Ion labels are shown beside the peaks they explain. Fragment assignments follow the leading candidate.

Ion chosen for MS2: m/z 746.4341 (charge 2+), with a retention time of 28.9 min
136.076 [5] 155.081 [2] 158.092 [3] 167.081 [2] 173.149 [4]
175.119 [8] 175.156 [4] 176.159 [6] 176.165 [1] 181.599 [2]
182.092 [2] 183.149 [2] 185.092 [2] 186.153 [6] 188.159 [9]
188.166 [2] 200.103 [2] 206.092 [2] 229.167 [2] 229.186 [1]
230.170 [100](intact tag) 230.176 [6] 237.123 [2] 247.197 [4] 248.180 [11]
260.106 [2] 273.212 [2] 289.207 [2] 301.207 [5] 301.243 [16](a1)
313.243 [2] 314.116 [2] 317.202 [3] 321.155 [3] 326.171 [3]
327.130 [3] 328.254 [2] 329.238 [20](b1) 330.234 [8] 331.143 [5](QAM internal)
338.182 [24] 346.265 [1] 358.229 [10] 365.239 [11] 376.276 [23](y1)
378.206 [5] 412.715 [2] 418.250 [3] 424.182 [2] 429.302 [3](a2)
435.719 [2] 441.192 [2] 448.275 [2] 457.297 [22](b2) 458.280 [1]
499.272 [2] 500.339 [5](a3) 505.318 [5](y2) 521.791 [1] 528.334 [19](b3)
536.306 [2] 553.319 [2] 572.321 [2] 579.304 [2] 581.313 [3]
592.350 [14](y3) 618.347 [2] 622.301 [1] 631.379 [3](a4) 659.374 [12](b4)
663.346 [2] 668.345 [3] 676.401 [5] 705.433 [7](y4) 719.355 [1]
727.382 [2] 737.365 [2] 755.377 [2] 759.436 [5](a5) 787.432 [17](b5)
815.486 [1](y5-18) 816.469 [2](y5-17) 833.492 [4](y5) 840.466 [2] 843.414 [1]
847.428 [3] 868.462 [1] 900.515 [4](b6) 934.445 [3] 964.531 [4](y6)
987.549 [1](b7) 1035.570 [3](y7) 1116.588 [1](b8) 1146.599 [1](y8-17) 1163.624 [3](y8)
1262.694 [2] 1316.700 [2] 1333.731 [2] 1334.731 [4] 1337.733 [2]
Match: [+229.1629]-VQAMQISEK[+229.1629]
Posterior probability: 0.99
Mods: a TMT 6/10/11-plex tag on the N-terminus and a TMT 6/10/11-plex tag on K9
Formula: C59[13C]8H116N14[15N]2O19S
Monoisotopic mass: 1490.8532 Da
Error: +0.3 ppm
Share of listed intensity explained: 55%
Cleavages seen: 8 of 8
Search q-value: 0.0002
Protein: Protein CDV3 homolog (Cdv3, Q5XIM5)
Protein positions: 125-133
Precursor neutral mass: 1490.854 Da
Order not shown by the fragments: none

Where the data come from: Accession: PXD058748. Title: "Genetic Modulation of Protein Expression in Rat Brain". The analysed material came from Rattus norvegicus. Digested with trypsin. MS/MS on Orbitrap Fusion, fragmentation by HCD.